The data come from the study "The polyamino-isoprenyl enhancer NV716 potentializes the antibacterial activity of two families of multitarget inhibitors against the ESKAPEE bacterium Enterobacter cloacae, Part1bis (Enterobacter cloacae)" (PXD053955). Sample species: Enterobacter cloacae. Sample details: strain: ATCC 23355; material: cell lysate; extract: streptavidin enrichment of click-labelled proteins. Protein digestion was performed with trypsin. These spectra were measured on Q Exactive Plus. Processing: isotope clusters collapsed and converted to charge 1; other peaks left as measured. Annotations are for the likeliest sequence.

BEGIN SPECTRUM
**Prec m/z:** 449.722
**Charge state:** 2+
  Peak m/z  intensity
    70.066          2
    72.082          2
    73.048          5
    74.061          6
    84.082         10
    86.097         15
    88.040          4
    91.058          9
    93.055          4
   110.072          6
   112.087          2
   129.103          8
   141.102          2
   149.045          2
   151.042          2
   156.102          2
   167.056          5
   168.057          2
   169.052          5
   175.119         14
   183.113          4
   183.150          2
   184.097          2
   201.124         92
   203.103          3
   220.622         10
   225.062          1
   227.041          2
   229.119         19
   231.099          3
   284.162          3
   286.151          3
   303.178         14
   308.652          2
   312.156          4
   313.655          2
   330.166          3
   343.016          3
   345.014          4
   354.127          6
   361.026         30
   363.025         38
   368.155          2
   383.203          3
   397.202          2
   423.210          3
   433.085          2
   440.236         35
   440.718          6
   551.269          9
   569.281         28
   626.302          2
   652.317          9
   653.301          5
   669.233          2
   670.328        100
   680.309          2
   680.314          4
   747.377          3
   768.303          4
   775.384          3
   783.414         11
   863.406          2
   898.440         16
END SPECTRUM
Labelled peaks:
74.061	imm T
86.097	imm L/I
88.040	a1
110.072	imm H
112.087	imm R-NH3
175.119	y1
201.124	a2
203.103	internal-TE-CO
229.119	b2
231.099	internal-TE
286.151	y2-NH3
303.178	y2
312.156	b3-H2O
330.166	b3
368.155	internal-TEH
383.203	y6-H2O^2
423.210	y3-NH3
440.236	y3
440.718	parent-H2O^2
551.269	y4-H2O
569.281	y4
652.317	y5-H2O
653.301	y5-NH3
670.328	y5
783.414	y6
898.440	parent
Call: DLTEHQR, probability 0.99
Modifications: none
Monoisotopic mass: 897.4304 Da
Bond coverage: 6 of 6
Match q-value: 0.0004